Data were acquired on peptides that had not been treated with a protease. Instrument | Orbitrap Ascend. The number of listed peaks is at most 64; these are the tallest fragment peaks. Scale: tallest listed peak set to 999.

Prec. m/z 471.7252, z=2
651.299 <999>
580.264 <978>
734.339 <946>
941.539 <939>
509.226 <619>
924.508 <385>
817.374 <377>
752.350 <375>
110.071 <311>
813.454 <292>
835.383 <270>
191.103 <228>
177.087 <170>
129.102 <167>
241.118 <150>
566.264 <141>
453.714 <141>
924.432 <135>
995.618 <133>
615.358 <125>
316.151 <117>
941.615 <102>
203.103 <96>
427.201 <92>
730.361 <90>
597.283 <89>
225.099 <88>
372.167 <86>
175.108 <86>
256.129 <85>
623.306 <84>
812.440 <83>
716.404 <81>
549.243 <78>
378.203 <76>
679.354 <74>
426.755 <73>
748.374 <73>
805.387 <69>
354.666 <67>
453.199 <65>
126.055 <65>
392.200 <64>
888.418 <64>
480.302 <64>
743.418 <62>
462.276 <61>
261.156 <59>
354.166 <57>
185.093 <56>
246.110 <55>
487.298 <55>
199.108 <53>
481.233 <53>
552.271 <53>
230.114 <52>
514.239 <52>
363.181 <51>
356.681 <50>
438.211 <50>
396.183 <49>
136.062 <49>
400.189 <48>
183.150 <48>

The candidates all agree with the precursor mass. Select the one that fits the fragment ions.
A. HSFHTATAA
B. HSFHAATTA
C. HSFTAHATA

B
Matching b and y ions: 5 for A, 9 for B and 6 for C.

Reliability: almost certain, 99%
Assigned peaks:
110.07 → imm(H)
175.11 → int(TT-CO)
185.09 → int(TT-H2O)
191.10 → y2
203.10 → int(TT)
225.10 → b2
246.11 → b4-H2O++
372.17 → b3
427.20 → b8++
481.23 → a4
509.23 → b4
552.27 → a5
580.26 → b5
623.31 → a6
651.30 → b6
734.34 → b7-H2O
752.35 → b7
805.39 → y8
835.38 → b8-H2O